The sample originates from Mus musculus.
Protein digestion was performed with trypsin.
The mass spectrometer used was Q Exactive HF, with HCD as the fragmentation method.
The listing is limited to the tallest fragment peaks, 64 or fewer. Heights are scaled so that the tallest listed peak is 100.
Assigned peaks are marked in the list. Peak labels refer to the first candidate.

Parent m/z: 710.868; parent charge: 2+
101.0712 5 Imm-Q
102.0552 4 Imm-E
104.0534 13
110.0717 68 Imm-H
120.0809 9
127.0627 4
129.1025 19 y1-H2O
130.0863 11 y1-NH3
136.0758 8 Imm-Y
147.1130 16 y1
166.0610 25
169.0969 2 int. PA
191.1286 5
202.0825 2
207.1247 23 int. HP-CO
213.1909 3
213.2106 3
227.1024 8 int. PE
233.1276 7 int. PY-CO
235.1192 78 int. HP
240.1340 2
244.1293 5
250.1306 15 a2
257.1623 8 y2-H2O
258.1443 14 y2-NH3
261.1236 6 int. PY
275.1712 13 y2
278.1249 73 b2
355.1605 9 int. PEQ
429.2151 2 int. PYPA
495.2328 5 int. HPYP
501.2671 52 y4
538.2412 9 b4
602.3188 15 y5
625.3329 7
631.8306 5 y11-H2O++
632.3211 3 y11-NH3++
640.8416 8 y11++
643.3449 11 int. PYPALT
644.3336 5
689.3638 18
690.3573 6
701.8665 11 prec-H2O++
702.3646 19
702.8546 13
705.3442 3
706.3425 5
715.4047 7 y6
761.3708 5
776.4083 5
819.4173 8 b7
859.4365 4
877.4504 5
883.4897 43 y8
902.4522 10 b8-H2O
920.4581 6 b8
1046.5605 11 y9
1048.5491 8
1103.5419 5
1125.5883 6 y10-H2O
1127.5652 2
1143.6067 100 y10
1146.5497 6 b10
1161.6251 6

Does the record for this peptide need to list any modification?
Yes. Modification list: carbamylation on the N-terminus.

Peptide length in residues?
Number of residues: 12.

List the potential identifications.
(+43.01)-PHPYPALTPEQK 0.85; alternatively anything else 0.15

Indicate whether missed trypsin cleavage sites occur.
The peptide contains none.

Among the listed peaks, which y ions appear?
y1, y2, y4, y5, y6, y8, y9, y10 and y11.

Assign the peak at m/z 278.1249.
The signal at m/z 278.1249 corresponds to b2, namely the first 2 residues (PH), charge 1+.